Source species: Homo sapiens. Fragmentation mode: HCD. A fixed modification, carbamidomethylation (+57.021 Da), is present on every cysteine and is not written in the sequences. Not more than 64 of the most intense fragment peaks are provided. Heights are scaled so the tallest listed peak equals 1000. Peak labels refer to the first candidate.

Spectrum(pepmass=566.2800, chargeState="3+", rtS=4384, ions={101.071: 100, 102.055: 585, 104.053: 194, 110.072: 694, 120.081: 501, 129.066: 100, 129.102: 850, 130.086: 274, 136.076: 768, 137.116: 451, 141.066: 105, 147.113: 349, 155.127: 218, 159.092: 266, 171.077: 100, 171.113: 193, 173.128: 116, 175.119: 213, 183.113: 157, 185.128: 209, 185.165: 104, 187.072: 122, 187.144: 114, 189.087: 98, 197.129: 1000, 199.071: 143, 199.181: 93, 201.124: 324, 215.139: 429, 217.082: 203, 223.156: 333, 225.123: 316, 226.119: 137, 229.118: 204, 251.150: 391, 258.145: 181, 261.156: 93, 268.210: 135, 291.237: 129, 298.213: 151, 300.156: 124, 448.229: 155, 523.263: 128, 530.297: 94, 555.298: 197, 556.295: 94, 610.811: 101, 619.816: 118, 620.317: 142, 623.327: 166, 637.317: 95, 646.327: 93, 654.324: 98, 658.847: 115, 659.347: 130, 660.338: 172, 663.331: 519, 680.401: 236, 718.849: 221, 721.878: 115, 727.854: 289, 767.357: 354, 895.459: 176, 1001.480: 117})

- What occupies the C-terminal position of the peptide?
  Residue: lysine (K).

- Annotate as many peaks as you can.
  {"y1 +K": 147.113, "y6": 767.357, "y7 +K": 895.459, "y7²⁺": 448.229, "y9²⁺ +TL": 555.298, "y10²⁺ +E": 619.816, "y11²⁺ +S": 663.331, "y12²⁺ +E": 727.854, "y13³⁺ +L": 523.263, "y1-H2O": 129.102, "y1-NH3": 130.086, "y2-NH3": 258.145, "y10-H2O²⁺": 610.811, "y11-H2O²⁺": 654.324, "y12-H2O²⁺": 718.849, "b2-H2O": 225.123, "a1": 102.055, "a2": 215.139, "immonium Q": 101.071, "immonium F": 120.081, "y10²⁺+i": 620.317}

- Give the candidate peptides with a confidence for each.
  - ELESETLKSEEFQK (confidence 0.99)